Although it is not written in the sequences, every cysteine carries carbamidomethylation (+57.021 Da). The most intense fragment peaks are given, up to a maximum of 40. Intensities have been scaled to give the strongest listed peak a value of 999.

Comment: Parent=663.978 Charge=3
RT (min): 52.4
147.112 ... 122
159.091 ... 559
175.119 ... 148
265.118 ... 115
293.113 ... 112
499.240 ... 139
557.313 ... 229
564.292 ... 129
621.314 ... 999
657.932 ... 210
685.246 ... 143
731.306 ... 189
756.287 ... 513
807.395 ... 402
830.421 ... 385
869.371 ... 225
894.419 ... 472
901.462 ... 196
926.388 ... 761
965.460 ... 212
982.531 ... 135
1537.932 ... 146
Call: NCSHWAIGVASWGM[Oxidation]K[GG]R
ID confidence: almost certain
PTMs: oxidation on M14 and a diglycine remnant of ubiquitin on K15; Elemental formula: C85H128N28O24S2; Calculated monoisotopic mass: 1988.9098 Da; Matched intensity: 82%; Species: Mus musculus; Measured neutral mass: 1988.912 Da; Residues whose order the peaks leave open: N1-W5, M14-K15
Assignments:
147.112 ... 122 (unknown)
159.091 ... 559 (immonium W)
175.119 ... 148 (y1)
265.118 ... 115 (unknown)
293.113 ... 112 (unknown)
499.240 ... 139 (unknown)
557.313 ... 229 (y4-CH4SO)
564.292 ... 129 (y3)
621.314 ... 999 (y4)
657.932 ... 210 (unknown)
685.246 ... 143 (b5)
731.306 ... 189 (unknown)
756.287 ... 513 (b6)
807.395 ... 402 (y5)
830.421 ... 385 (y6-CH4SO)
869.371 ... 225 (b7)
894.419 ... 472 (y6)
901.462 ... 196 (y7-CH4SO)
926.388 ... 761 (b8)
965.460 ... 212 (y7)
982.531 ... 135 (unknown)
1537.932 ... 146 (unknown)

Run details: The sample originates from Mus musculus. Proteins were subjected to digestion with trypsin. MS2 spectra: HCD, acquired on Q Exactive.